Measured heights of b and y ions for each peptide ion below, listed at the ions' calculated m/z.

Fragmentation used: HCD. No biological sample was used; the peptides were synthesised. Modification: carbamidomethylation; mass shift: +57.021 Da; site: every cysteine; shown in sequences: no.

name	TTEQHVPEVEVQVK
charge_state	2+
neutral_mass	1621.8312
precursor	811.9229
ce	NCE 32
m/z | Relative | ion
----- | ----- | -----
927.515 | 100 | y8
696.331 | 55 | b6
597.263 | 44 | b5
1026.583 | 20 | y9
473.308 | 14 | y4
1150.537 | 14 | b10
1163.642 | 13 | y10
246.181 | 10 | y2
374.240 | 10 | y3
147.113 | 9 | y1
575.772 | 9 | b10^2
203.103 | 7 | b2
1249.606 | 7 | b11
602.351 | 6 | y5
1021.495 | 6 | b9
460.204 | 5 | b4
701.419 | 5 | y6
1377.664 | 5 | b12
332.145 | 3 | b3
511.251 | 3 | b9^2
582.325 | 3 | y10^2
922.427 | 3 | b8
646.354 | 2 | y11^2
689.336 | 2 | b12^2
761.399 | 2 | y13^2
793.384 | 2 | b7
625.307 | 1 | b11^2
1420.743 | 1 | y12
1476.733 | 1 | b13

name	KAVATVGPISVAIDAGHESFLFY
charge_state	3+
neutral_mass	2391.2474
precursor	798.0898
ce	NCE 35
m/z | Relative | ion
----- | ----- | -----
182.081 | 100 | y1
329.150 | 87 | y2
902.484 | 63 | b19^2
976.018 | 43 | b20^2
570.361 | 42 | b6
858.968 | 35 | b18^2
627.382 | 29 | b7
1032.560 | 24 | b21^2
370.245 | 21 | b4
471.293 | 19 | b5
794.446 | 14 | b17^2
837.519 | 14 | b9
924.551 | 12 | b10
299.208 | 11 | b3
1094.657 | 8 | b12
462.779 | 7 | b10^2
1185.521 | 7 | y10
1207.741 | 6 | b13
1322.768 | 6 | b14
200.139 | 4 | b2

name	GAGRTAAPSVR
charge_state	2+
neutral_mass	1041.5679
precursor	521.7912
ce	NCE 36
m/z | Relative | ion
----- | ----- | -----
175.119 | 100 | y1
701.394 | 64 | y7
458.272 | 48 | y4
585.310 | 46 | b7
600.346 | 43 | y6
769.395 | 40 | b9
529.309 | 28 | y5
868.464 | 23 | b10
342.188 | 22 | b4
129.066 | 12 | b2
514.273 | 9 | b6
341.685 | 7 | b8^2
385.201 | 7 | b9^2
186.087 | 3 | b3
274.187 | 3 | y2
429.251 | 2 | y8^2
443.236 | 2 | b5
493.281 | 2 | y10^2

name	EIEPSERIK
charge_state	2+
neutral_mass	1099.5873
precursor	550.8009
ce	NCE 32
m/z | Relative | ion
----- | ----- | -----
729.425 | 100 | y6
365.216 | 61 | y6^2
243.134 | 31 | b2
858.468 | 25 | y7
632.373 | 12 | y5
416.298 | 7 | y3
429.738 | 6 | y7^2
147.113 | 5 | y1
372.177 | 5 | b3
545.341 | 4 | y4
260.197 | 2 | y2
486.280 | 2 | y8^2

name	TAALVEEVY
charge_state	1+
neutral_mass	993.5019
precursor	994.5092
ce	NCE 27
m/z | Relative | ion
----- | ----- | -----
357.213 | 100 | b4
714.367 | 87 | b7
244.129 | 69 | b3
456.282 | 66 | b5
585.324 | 50 | b6
813.435 | 27 | b8
281.150 | 16 | y2
173.092 | 7 | b2
182.081 | 7 | y1
539.235 | 6 | y4
638.303 | 4 | y5
410.192 | 2 | y3

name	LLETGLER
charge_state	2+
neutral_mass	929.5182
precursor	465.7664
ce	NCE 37
m/z | Relative | ion
----- | ----- | -----
704.357 | 100 | y6
575.315 | 58 | y5
817.441 | 32 | y7
175.119 | 26 | y1
227.175 | 19 | b2
474.267 | 19 | y4
304.162 | 7 | y2
417.246 | 4 | y3

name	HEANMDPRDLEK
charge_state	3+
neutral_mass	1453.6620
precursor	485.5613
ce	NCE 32
m/z | Relative | ion
----- | ----- | -----
379.214 | 100 | y6^2
698.256 | 30 | b6
267.109 | 22 | b2
147.113 | 14 | y1
452.189 | 5 | b4
338.146 | 4 | b3
389.239 | 4 | y3
757.420 | 4 | y6
583.229 | 3 | b5
276.155 | 2 | y2
533.722 | 2 | b9^2
594.788 | 2 | y10^2
654.786 | 1 | b11^2

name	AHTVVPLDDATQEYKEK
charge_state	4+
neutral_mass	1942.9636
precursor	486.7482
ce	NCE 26
m/z | Relative | ion
----- | ----- | -----
613.780 | 100 | y10^2
508.288 | 76 | b5
479.568 | 68 | y12^3
718.849 | 59 | y12^2
409.219 | 32 | b4
670.322 | 31 | y11^2
303.174 | 26 | b6^2
556.267 | 23 | y9^2
498.753 | 13 | y8^2
696.356 | 8 | y5
463.235 | 7 | y7^2
824.415 | 7 | y6
567.314 | 6 | y4
147.113 | 5 | y1
209.103 | 5 | b2
310.151 | 5 | b3
925.463 | 5 | y7
605.341 | 4 | b6
276.155 | 3 | y2
996.500 | 3 | y8
404.250 | 2 | y3
1111.527 | 2 | y9
1226.554 | 2 | y10
412.711 | 1 | y6^2

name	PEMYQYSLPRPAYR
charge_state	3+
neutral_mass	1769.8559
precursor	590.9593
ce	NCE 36
m/z | Relative | ion
----- | ----- | -----
772.888 | 100 | y12^2
837.409 | 80 | y13^2
707.367 | 68 | y11^2
227.103 | 64 | b2
175.119 | 33 | y1
625.836 | 30 | y10^2
506.272 | 21 | y4
561.806 | 19 | y9^2
358.143 | 12 | b3
380.217 | 9 | y6^2
480.275 | 7 | y8^2
759.426 | 7 | y6
436.759 | 5 | y7^2
338.182 | 2 | y2
959.542 | 2 | y8
1122.605 | 2 | y9
649.265 | 1 | b5

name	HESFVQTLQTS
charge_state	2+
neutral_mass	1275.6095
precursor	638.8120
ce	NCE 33
m/z | Relative | ion
----- | ----- | -----
207.098 | 100 | y2
600.278 | 97 | b5
728.336 | 73 | b6
829.384 | 72 | b7
267.109 | 63 | b2
942.468 | 49 | b8
415.196 | 41 | b7^2
501.209 | 41 | b4
364.672 | 31 | b6^2
1070.526 | 29 | b9
335.156 | 28 | y3
106.050 | 27 | y1
354.141 | 16 | b3
300.642 | 14 | b5^2
586.291 | 12 | b10^2
471.738 | 4 | b8^2
448.240 | 2 | y4
535.767 | 1 | b9^2
549.288 | 1 | y5
677.346 | 1 | y6